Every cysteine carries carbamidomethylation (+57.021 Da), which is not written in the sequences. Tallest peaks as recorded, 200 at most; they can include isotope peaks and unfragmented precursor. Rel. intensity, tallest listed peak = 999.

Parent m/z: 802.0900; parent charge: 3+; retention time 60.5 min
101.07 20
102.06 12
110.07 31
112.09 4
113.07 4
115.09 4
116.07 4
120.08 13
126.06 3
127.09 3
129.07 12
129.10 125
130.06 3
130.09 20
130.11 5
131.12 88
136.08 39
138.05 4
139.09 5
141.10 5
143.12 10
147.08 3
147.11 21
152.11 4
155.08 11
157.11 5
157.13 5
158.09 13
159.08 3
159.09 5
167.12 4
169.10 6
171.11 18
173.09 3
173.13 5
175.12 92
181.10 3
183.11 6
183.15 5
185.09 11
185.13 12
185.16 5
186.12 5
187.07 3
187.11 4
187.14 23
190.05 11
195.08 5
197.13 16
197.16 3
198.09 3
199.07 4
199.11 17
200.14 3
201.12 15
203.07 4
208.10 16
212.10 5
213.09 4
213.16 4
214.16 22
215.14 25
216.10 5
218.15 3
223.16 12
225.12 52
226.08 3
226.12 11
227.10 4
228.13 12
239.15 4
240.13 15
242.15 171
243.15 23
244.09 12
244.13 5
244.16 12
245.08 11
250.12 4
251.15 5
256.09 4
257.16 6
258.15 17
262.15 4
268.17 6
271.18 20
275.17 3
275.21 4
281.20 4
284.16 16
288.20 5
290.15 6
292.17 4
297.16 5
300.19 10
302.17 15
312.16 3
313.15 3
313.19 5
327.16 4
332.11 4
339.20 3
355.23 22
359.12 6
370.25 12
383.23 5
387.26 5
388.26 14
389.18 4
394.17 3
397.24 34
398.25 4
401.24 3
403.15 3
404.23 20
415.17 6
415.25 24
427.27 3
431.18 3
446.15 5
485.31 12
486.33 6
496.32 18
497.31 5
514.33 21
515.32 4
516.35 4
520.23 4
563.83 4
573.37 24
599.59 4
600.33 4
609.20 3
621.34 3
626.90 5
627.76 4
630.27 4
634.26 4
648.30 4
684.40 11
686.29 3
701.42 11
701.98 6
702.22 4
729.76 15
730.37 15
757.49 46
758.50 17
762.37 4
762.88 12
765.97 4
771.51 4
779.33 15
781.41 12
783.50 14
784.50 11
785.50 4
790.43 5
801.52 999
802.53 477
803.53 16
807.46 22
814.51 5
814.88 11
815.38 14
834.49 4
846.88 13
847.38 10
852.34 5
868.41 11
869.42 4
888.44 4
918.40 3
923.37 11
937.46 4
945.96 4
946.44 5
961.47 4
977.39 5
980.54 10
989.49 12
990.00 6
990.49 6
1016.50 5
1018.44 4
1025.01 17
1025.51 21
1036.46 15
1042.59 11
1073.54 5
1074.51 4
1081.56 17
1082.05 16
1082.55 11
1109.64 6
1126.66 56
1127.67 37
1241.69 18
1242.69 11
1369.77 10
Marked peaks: b2 at 242.15; y1-H2O at 129.10; y10 at 1126.66; b2-NH3 at 225.12; imm. Y at 136.08; y10 isotope at 1127.67; y5 at 573.37; b2 isotope at 243.15; a2 at 214.16; b3 at 355.23; y18^2+ isotope at 1025.51; y1 at 147.11; imm. Q at 101.07; y1-NH3 at 130.09; y11 at 1241.69; y2-NH3 at 258.15; y19^2+ at 1081.56; y18^2+ at 1025.01; y3 at 388.26; y3-H2O at 370.25; y17^2+ at 989.49; imm. E at 102.06; y11 isotope at 1242.69; y6 at 701.42; y6-NH3 at 684.40; y12 at 1369.77; y2-H2O at 257.16; y17^2+ isotope at 990.00; y10-NH3 at 1109.64; int(DEN) at 359.12; y7 at 814.51; int(SDEN) at 446.15; y1-H2O isotope at 130.11; y18-NH3^2+ at 1016.50; int(QIA) at 313.19; y10^2+ at 563.83; y4 at 516.35; int(SDE) at 332.11; y16-NH3^2+ at 937.46; y2 at 275.17; int(PTN) at 313.15; y11^2+ at 621.34; int(ASDE) at 403.15
Call: LQIASDENYKDPTNLQGKLQK at M+1
Certainty: probable
Could also be: n/a
Modified residues: none
Chemical formula: C104H171N29O36
Monoisotopic mass: 2402.2442 Da
Intensity explained: 23%
Cleavages seen: 13 of 20
Organism: Homo sapiens
Residues whose order the peaks leave open: L1-Q2, S5-Y9, P12-N14

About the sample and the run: Sample from Homo sapiens. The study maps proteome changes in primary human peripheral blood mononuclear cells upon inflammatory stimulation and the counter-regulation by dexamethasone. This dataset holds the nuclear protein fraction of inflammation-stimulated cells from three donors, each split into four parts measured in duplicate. Recorded for this sample: material: peripheral blood mononuclear cells; treatment: inflammatory stimulation; extract: nuclear proteins; method: Q Exactive LC-MS/MS. The protease here was trypsin. Fragmentation technique: HCD.